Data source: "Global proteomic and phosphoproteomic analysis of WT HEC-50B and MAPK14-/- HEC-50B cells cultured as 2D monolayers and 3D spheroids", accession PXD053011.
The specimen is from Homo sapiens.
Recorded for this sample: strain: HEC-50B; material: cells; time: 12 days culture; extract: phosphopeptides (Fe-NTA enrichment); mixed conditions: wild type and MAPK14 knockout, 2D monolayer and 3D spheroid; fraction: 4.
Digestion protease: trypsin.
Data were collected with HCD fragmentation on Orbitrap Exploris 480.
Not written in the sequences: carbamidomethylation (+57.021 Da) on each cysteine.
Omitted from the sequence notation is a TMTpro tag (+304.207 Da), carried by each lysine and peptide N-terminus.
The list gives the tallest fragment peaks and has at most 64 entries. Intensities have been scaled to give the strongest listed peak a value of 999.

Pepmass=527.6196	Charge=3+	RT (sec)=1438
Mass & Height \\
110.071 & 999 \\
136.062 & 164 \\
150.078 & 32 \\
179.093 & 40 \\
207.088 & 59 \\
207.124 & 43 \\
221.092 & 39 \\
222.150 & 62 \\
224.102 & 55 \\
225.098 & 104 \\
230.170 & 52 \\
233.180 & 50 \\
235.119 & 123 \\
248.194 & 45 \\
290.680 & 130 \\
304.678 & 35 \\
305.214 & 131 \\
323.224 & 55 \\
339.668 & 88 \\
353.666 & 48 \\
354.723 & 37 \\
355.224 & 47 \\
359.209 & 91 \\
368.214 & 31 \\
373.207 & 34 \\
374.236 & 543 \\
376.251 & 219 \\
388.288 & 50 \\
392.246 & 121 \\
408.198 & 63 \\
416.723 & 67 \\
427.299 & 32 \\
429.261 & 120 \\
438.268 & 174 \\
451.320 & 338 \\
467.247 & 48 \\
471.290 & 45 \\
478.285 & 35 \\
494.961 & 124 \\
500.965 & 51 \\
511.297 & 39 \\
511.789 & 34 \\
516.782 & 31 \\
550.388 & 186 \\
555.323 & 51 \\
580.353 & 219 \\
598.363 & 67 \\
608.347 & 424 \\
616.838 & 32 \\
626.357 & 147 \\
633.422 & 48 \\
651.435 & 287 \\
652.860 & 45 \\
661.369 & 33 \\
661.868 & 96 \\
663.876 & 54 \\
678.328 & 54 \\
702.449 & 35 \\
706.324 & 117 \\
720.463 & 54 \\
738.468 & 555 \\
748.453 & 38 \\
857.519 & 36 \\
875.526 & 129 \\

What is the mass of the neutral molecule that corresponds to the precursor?
Take the m/z, subtract 1.00728, multiply what remains by 3, and you get 1579.837 Da.

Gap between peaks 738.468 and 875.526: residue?
The spacing of 137.058 matches histidine (H), whose residue mass is 137.059.

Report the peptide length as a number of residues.
Length: 8 residues.

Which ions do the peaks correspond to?
y1 +K (451.320); y2 +V (550.388); y3 +T (651.435); y4 +S (738.468); y5 +H (875.526); y5 2+ (438.268); y7 2+ +PH (555.323); b3 +S[+79.9663]PH (706.324); b3 2+ (353.666); y3-H2O (633.422); y4-H2O (720.463); y5-H2O (857.519); y5-H2O 2+ (429.261); b2-H3PO4 (471.290); b3-H3PO4 (608.347); b3-H3PO4 2+ (304.678); b4-H3PO4 2+ (373.207); b5-H3PO4 2+ (416.723); b6-H3PO4 2+ (467.247); b7-H3PO4 2+ (516.782); a3 (678.328); precursor-H3PO4 3+ (494.961); internal HS-H2O (207.088); internal PH-CO (207.124); internal HS (225.098); internal PH (235.119); H immonium (110.071); intact tag (305.214)

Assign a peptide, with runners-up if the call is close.
S[+79.9663]PHHSTVK, 0.99

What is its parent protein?
Smad nuclear-interacting protein 1 (SNIP1, Q8TAD8), residues 99 to 106.

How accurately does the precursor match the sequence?
The calculated m/z is 527.6196, so the error is +0.1 ppm.

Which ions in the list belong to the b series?
b3.

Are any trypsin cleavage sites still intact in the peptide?
Missed cleavages: none.